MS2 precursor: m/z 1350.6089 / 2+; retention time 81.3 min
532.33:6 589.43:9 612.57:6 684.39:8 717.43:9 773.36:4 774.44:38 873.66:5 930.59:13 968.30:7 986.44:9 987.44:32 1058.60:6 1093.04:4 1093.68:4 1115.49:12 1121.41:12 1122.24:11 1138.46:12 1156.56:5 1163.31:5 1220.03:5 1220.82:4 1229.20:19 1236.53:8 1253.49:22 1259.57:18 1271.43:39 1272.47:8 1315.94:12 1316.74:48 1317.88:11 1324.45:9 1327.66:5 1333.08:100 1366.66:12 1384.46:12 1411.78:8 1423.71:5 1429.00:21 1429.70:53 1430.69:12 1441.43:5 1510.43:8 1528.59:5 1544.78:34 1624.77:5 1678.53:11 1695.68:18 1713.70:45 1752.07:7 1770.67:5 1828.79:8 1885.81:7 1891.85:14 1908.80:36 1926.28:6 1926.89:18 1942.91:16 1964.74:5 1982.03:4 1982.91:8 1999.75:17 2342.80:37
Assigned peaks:
532.33: y6+
589.43: y7+ +G
717.43: y9+ +GA
774.44: y10+ +G
873.66: y11+ +V
930.59: y12+ +G
987.44: y13+ +G
1058.60: y14+ +A
1115.49: y15+ +G
1259.57: y17+ +SG
1316.74: y18+ +G
1429.70: y19+ +L
1544.78: y20+ +D
1828.79: y23+ +NGL
1885.81: y24+ +G
1942.91: y25+ +G
1999.75: y26+ +G
1093.04: y28++ +NA
1121.41: y29++ +G
2342.80: y30+ +T
1229.20: y31++ +N
986.44: b11+
1156.56: b13+ +GL
1271.43: b14+ +D
1384.46: b15+ +L
1441.43: b16+ +G
1528.59: b17+ +S
1713.70: b20+ +GGA
1770.67: b21+ +G
1926.89: b23+ +GV
1411.78: y19-H2O+
1982.03: y26-H2O+
1982.91: y26-NH3+
1220.03: y31-H2O++
684.39: b7-NH3+
968.30: b11-H2O+
1138.46: b13-H2O+
1253.49: b14-H2O+
1366.66: b15-H2O+
1423.71: b16-H2O+
1624.77: b19-H2O+
1695.68: b20-H2O+
1908.80: b23-H2O+
1272.47: b14+ iso1
1317.88: y18+ iso1
1430.69: y19+ iso1
Matches:
1. GWNTGNAGGGNGLDLGSGGAGGVGGAGGAGN(deam)GR: very likely, 90%
Elemental formula: C107H166N40O43; Calculated monoisotopic mass: 2699.2032 Da; Precursor error: +0.0 ppm; Protein: Spider silk-constituting element SpiCE-NMi1 (SpiCE-NMi1, A0A8X6WI55); Position in protein: 473-505; Organism: Trichonephila clavipes; Measured neutral mass: 2699.203 Da; Order taken from the database: G1-W2, N6-A7, G12-L13, G25-A26, G28-R33

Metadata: The sample was prepared from Trichonephila clavipes. The sample: material: dragline silk. Proteins were subjected to digestion with trypsin. Instrument: LTQ Orbitrap. Fragment tolerance: 0.5 m/z.